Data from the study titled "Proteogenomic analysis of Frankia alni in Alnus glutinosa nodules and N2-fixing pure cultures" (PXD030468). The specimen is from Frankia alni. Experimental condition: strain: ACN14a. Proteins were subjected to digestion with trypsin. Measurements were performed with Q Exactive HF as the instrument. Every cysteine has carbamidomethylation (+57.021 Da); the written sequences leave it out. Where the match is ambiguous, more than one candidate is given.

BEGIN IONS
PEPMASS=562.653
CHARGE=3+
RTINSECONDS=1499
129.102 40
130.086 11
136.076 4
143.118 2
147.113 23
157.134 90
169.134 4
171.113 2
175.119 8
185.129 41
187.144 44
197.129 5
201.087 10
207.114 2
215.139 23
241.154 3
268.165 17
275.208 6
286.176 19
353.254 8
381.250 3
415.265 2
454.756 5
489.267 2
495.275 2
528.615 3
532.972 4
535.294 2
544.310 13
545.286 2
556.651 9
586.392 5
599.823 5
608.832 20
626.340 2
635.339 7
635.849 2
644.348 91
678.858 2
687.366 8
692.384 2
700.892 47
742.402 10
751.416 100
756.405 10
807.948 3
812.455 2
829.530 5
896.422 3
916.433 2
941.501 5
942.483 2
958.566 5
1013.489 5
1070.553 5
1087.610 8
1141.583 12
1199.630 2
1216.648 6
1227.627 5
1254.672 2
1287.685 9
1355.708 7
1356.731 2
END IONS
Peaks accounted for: y1-H2O (129.102) | y1-NH3 (130.086) | y1 (147.113) | a2 (157.134) | b2 (185.129) | internal LT-CO (187.144) | internal LT-H2O (197.129) | internal AE (201.087) | internal LT (215.139) | b3-H2O (268.165) | y2 (275.208) | b3 (286.176) | b4-H2O (381.250) | y7²⁺ (415.265) | y9²⁺ (544.310) | p-H2O³⁺ (556.651) | y5 (586.392) | y10-H2O²⁺ (599.823) | y10²⁺ (608.832) | y11-H2O²⁺ (635.339) | y11²⁺ (644.348) | y12-NH3²⁺ (692.384) | y12²⁺ (700.892) | y13-H2O²⁺ (742.402) | y13²⁺ (751.416) | y14²⁺ (807.948) | y7 (829.530) | y8 (958.566) | y9 (1087.610) | y10-NH3 (1199.630) | y10 (1216.648) | y11 (1287.685)
Sequence: ALTLAEEESRPTLKK, very strong, 99%
Modifications: none; Elemental formula: C73H128N20O25; Monoisotopic mass: 1684.9359 Da; Intensity explained: 84%; Bonds covered: 11 of 14; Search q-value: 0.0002; From protein: Small ribosomal subunit protein uS9 (rpsI, Q0RRN8); Position in protein: 91-105; Measured neutral mass: 1684.937 Da; Residues the ladder does not order: S9-R10, P11-L13